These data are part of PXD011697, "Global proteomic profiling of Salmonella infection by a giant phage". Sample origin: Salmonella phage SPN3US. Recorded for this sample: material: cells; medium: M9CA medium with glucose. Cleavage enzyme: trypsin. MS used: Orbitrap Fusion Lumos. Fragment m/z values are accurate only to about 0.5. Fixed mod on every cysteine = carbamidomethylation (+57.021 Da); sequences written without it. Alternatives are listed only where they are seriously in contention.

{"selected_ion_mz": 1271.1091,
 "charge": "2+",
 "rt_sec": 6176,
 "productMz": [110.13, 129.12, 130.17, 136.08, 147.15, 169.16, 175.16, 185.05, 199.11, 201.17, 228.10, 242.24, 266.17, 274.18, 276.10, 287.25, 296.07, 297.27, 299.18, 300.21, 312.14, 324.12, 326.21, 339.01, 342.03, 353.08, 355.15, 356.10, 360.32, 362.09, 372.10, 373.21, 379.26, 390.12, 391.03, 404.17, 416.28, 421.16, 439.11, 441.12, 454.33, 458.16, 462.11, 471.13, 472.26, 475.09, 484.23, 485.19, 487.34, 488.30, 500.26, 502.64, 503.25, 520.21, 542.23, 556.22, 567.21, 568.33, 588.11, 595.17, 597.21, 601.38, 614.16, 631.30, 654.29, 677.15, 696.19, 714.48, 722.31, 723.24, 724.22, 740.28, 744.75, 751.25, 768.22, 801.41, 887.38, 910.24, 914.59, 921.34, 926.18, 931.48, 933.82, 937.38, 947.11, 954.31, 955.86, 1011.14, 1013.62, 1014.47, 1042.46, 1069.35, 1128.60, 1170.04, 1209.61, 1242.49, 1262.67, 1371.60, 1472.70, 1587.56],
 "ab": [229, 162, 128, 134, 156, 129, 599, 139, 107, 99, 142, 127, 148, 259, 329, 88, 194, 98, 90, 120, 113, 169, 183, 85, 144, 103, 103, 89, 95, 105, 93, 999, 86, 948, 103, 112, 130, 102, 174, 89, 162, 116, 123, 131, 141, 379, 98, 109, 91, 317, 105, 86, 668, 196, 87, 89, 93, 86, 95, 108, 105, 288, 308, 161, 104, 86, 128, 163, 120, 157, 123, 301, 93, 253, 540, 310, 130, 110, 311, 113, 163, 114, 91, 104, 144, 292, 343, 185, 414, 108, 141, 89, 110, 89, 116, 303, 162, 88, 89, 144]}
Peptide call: CDNLQHWDTENDVLSLLDVVR - 99%
Modifications: only the fixed ones | Elemental formula: C108H169N31O38S | Calculated mass: 2540.1966 Da | Mass error: +2.8 ppm | Matched intensity: 51% | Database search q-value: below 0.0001 | Stretches of unproven order: C1-D2, E10-N11
Ions assigned: {"y3": 373.21, "b3": 390.12, "b4": 503.25, "y1": 175.16, "b6": 768.22, "y9": 1013.62, "y16++": 955.86, "b2": 276.10, "y4": 488.30, "y8": 914.59, "y7": 801.41, "b5-NH3": 614.16, "a6": 740.28, "b7": 954.31, "y5": 601.38, "y2": 274.18, "b6-NH3": 751.25, "H immonium": 110.13, "y6": 714.48, "b5": 631.30, "y10": 1128.60, "b4-H2O": 485.19, "y9 M+1": 1014.47, "a3": 362.09, "b7-NH3": 937.38, "y3-H2O": 355.15, "b3 M+1": 391.03, "b3-H2O": 372.10, "b8": 1069.35, "y13": 1472.70, "y12": 1371.60}